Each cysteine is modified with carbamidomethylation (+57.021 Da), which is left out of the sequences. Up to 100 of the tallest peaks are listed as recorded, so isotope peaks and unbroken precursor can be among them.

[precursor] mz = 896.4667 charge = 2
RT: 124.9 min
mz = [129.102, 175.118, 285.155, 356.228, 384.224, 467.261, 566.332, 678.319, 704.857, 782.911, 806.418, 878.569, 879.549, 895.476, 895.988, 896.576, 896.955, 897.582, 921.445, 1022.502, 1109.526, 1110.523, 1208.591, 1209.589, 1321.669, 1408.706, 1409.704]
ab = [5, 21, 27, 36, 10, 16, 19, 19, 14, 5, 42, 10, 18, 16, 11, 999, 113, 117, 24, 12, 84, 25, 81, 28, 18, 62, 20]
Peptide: GGLGVSIVSTN[+0.9840]KGVMTDR 99%
Calculated mass: 1790.9196 Da; Precursor mass error: -0.4 ppm; Explained intensity: 29%; Bonds covered: 11 of 17; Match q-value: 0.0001; From protein: Small ribosomal subunit protein uS8 (rpsH, Q88QM1); Protein's organism: Pseudomonas putida; Observed mass: 1790.919 Da; Residues the ladder does not order: G1-L3, G13-D17
Ion assignments:
175.118 y1
285.155 b4
356.228 a5
384.224 b5
566.332 b7-18
678.319 y6
704.857 y13^2
782.911 y15^2
806.418 y7
921.445 y8
1022.502 y9
1109.526 y10
1110.523 y10 iso1
1208.591 y11
1209.589 y11 iso1
1321.669 y12
1408.706 y13
1409.704 y13 iso1

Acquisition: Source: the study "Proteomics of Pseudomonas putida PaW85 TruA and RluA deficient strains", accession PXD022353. Sample source (organism): Pseudomonas putida KT2440. Sample details: strain: PaW85 (KT2440 isogenic); material: whole cells; genotype: wild type; medium: M9 glucose + casamino acids; time: mid-log phase. Digest: trypsin. What were the spectra measured on? LTQ Orbitrap XL.